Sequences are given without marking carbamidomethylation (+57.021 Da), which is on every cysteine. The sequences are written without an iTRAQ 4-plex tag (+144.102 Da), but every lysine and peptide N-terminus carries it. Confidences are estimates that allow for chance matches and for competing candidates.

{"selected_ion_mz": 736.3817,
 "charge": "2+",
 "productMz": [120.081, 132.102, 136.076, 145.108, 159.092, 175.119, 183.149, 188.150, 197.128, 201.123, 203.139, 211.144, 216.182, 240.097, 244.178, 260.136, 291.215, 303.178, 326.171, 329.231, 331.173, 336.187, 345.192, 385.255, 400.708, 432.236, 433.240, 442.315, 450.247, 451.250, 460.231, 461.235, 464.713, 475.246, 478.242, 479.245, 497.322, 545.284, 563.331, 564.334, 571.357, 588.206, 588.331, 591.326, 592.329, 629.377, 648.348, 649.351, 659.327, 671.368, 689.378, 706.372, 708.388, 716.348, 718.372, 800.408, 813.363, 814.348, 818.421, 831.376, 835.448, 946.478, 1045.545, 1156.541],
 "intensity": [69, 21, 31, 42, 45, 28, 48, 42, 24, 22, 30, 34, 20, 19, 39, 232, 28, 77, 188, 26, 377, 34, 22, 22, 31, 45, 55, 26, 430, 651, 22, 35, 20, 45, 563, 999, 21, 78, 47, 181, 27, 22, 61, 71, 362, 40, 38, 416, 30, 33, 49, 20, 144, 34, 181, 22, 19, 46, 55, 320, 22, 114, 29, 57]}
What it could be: {"VWDNGDPLDIAL": 0.90}
Precursor error: +0.8 ppm
Share of listed intensity explained: 11%
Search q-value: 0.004
Source protein: Flavin-containing monooxygenase (Gm4846, B2RWH8)
Residues: 225-236
Observed mass: 1470.749 Da
Stretches of unproven order: W2-D3, P7-D9
Annotated peaks: 132.102 -> y_1, 145.108 -> whole tag, 159.092 -> imm(W), 203.139 -> y_2, 216.182 -> a_1, 244.178 -> b_1, 545.284 -> b_3, 659.327 -> b_4, 716.348 -> b_5, 813.363 -> b_6-H2O, 814.348 -> b_6-NH3, 831.376 -> b_6, 1156.541 -> b_9

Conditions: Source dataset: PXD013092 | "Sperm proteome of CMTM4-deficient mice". The biological source of the sample is Mus musculus. Sample details: material: sperm; itraq mix: Cmtm4 knockout and wild type. The enzyme used for digestion was trypsin. The peptides were measured on Q Exactive.